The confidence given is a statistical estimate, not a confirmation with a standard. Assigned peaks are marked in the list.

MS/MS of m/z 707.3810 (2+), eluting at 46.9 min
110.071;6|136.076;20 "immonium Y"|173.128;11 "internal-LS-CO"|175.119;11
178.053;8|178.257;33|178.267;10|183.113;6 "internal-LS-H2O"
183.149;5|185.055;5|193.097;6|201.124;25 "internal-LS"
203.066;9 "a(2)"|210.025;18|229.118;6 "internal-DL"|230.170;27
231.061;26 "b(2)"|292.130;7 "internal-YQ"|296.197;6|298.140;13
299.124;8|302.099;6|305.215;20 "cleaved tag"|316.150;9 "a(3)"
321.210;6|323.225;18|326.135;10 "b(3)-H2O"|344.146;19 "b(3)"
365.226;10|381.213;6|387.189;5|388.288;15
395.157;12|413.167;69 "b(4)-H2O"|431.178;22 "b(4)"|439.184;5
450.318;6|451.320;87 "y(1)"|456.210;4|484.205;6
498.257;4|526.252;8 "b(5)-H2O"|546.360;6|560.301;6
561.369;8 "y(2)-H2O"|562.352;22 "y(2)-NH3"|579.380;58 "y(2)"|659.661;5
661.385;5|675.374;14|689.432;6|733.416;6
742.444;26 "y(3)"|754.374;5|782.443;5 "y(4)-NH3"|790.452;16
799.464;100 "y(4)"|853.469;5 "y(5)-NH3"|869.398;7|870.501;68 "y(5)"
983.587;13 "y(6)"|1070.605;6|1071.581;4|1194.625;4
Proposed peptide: DDLSLAGYQK(+304.21)
Reliability: confident, 99%
Next best: none
Modifications: a TMTpro tag on K10; Molecular formula: C56[13C]7H101N13[15N]2O21; Calculated mass: 1412.7472 Da; Precursor mass error: +0.2 ppm; Matched intensity: 65%; Cleavages seen: 8 of 9; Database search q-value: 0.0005; Taxon: Mus musculus; Observed mass: 1412.747 Da; Order not shown by the fragments: none

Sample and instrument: The sample is from Mus musculus. Experimental condition: material: heart. Cleavage enzyme: trypsin. These are HCD spectra acquired on Orbitrap Fusion Lumos.